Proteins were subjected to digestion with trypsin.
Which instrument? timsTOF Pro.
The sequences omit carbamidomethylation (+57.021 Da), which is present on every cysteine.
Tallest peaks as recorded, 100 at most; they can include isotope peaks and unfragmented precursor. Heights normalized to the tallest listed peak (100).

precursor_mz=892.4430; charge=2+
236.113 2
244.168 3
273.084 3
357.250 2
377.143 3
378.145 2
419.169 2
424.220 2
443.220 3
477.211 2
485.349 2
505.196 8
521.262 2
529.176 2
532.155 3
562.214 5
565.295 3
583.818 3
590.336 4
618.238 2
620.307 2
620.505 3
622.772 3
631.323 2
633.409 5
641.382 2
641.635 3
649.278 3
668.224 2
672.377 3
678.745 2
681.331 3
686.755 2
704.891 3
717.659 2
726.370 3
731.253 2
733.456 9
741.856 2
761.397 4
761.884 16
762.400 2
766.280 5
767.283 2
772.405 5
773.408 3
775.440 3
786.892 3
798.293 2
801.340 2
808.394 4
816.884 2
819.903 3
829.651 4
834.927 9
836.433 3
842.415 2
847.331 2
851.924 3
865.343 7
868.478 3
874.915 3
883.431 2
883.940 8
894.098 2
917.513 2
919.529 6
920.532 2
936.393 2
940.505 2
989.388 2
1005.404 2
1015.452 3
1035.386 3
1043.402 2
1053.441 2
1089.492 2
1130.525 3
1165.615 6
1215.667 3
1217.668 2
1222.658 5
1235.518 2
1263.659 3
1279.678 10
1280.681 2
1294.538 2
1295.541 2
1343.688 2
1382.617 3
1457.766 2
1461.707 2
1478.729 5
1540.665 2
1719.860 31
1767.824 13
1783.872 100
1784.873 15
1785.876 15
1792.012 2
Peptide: DFNQGGM[Oxidation]VWTFKLPK
Confidence in the match: confident
Next best: n/a
Molecular formula: C83H122N20O22S; Theoretical neutral mass: 1782.8763 Da; Precursor mass error: -2.7 ppm; Share of listed intensity explained: 48%; Bonds covered: 12 of 14; Precursor neutral mass: 1782.871 Da; Order not fixed by the main ion series: T10-F11, P14-K15
Peak assignments: 244.168 (y2) | 357.250 (y3) | 485.349 (y4) | 733.456 (y6) | 919.529 (y7) | 1165.615 (y9) | 1222.658 (y10) | 1279.678 (y11) | 761.397 (y13(2+)) | 834.927 (y14(2+)) | 377.143 (b3) | 505.196 (b4) | 562.214 (b5) | 766.280 (b7) | 865.343 (b8) | 847.331 (b8-H2O) | 883.431 (p-H2O(2+)) | 883.940 (p-NH3(2+)) | 1783.872 (p) | 767.283 (b7 iso1) | 920.532 (y7 iso1) | 1280.681 (y11 iso1) | 1784.873 (p iso1) | 1785.876 (p iso2)